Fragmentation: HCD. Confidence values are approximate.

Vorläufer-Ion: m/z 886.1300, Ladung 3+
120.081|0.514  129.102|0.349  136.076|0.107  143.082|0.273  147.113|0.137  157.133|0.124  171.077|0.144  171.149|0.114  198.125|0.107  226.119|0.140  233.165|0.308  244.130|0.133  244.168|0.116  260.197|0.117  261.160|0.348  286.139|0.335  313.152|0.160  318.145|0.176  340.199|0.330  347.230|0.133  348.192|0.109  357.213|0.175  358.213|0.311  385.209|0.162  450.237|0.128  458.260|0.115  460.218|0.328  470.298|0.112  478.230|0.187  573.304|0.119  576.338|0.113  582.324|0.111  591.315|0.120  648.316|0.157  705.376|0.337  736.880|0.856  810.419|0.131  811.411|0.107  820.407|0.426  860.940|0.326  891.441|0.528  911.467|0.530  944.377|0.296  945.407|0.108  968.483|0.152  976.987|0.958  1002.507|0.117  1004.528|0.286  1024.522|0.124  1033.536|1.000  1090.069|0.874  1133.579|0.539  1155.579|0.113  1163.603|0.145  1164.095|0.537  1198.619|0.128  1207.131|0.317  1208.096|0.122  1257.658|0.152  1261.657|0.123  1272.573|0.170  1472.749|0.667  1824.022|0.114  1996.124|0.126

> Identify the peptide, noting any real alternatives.
AATSFILMTTFPNKELADESQTLK, probability 90%

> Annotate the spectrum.
120.081,imm F
129.102,y1-H2O
143.082,b2
147.113,y1
226.119,b3-H2O
233.165,int(FI-CO)
244.130,b3
260.197,y2
261.160,int(FI)
313.152,b4-H2O
340.199,int(PNK)
348.192,int(SFI)
450.237,a5
460.218,b5-H2O
478.230,b5
573.304,b6-H2O
576.338,y5
582.324,int(PNKEL)
591.315,b6
705.376,y6
736.880,y13^2+
810.419,y14^2+
820.407,y7
860.940,y15^2+
891.441,y8
911.467,y16^2+
968.483,y17-NH3^2+
976.987,y17^2+
1004.528,y9
1024.522,y18-H2O^2+
1033.536,y18^2+
1090.069,y19^2+
1133.579,y10
1163.603,y20^2+
1198.619,y21-NH3^2+
1207.131,y21^2+
1257.658,y22^2+
1261.657,y11
1472.749,y13

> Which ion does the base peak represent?
That's y18^2+ at m/z 1033.536, in other words the last 18 residues (LMTTFPNKELADESQTLK), charge 2+.

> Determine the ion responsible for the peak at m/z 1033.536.
The peak at m/z 1033.536 is assigned to y18^2+, which represents the last 18 residues (LMTTFPNKELADESQTLK), charge 2+.

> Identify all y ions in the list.
y1, y2, y5, y6, y7, y8, y9, y10, y11, y13, y14, y15, y16, y17, y18, y19, y20, y21 and y22.

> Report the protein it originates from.
NSFL1 cofactor p47 (NSFL1C, Q9UNZ2), residues 333 to 356.